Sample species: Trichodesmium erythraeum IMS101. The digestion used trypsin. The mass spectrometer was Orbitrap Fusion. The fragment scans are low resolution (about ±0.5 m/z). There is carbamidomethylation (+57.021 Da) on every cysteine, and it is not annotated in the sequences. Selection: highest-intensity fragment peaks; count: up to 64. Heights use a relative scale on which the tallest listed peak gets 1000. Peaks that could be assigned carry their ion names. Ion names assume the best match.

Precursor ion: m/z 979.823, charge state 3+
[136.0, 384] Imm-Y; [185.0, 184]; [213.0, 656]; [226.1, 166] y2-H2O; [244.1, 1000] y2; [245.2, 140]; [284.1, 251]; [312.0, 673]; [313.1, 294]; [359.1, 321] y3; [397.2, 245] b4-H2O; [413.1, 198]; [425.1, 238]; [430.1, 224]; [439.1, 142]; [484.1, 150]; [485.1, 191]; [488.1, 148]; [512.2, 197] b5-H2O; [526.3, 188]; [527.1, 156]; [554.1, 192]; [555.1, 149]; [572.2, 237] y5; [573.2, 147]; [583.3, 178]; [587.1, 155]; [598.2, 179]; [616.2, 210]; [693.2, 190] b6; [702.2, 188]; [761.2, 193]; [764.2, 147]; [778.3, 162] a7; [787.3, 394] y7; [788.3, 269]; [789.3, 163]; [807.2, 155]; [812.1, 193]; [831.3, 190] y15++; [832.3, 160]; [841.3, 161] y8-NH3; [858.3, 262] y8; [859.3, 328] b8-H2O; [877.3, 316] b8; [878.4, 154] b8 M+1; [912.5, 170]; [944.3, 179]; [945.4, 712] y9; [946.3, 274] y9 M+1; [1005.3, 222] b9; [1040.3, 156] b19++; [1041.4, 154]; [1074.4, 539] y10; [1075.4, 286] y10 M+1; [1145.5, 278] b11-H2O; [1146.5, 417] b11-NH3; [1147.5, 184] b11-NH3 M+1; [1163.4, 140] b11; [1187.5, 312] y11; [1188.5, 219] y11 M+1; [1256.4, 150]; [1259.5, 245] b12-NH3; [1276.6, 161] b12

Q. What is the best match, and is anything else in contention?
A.
* LGPFDYLAQGTLYPDVIESANTNVDPK	high

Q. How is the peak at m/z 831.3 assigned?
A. The annotation at m/z 831.3 is y15++, which stands for the last 15 residues (YPDVIESANTNVDPK), charge 2+.

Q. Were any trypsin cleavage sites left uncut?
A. None present.

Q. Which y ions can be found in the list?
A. y2, y3, y5, y7, y8, y9, y10, y11 and y15.